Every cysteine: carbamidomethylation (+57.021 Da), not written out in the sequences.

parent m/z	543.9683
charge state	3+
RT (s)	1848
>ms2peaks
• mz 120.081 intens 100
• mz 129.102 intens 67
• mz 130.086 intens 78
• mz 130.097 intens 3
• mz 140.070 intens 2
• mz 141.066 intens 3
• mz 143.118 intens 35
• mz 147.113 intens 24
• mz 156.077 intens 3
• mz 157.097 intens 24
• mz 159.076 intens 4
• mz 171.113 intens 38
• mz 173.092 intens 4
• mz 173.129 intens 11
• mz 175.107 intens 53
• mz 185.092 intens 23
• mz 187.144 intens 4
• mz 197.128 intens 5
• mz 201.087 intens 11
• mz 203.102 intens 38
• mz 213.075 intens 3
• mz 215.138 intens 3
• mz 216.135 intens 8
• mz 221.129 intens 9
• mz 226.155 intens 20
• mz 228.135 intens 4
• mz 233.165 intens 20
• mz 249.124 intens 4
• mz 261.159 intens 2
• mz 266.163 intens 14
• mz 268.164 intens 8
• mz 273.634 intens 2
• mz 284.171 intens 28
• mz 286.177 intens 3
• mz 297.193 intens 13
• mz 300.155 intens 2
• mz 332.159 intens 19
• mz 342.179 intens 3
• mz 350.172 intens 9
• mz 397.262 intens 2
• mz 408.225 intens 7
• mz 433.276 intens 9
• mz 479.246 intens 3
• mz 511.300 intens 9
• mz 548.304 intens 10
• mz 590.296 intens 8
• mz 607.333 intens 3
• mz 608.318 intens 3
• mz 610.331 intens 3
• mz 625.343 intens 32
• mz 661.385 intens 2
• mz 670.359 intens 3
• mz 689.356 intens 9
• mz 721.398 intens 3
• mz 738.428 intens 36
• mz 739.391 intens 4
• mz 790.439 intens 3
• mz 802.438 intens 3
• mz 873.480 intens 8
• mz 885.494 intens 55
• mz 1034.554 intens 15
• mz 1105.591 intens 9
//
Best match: VAEPKAPFEIDASKK, 0.99
PTMs: none; Molecular formula: C74H120N18O23; Intensity explained: 44%; Backbone bonds with an ion: 9 of 14; Residues whose order the peaks leave open: V1-A2, P4-K5, P7-F8, A12-K14
Fragment annotation:
- 120.081: imm F
- 130.086: y1-NH3
- 129.102: y1-H2O
- 171.113: b2
- 143.118: a2
- 147.113: y1
- 1034.554: y9
- 297.193: int PKA
- 548.304: y5
- 1105.591: y10
- 433.276: y4
- 670.359: int PKAPFE
- 790.439: y7
- 721.398: y13-H2O^2
- 661.385: y6
- 300.155: b3
Likely interfering peptide: TTFLNNLHK (2+), giving b2 203.102, y2 284.171, b3 350.172, y4 511.300, y5 625.343, y6 738.428, y7 885.494

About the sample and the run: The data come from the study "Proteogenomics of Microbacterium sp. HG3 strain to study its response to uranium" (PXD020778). The sample material stems from Microbacterium sp. Conditions of this sample: strain: HG3. Proteolytic enzyme: trypsin. Measured on Q Exactive HF.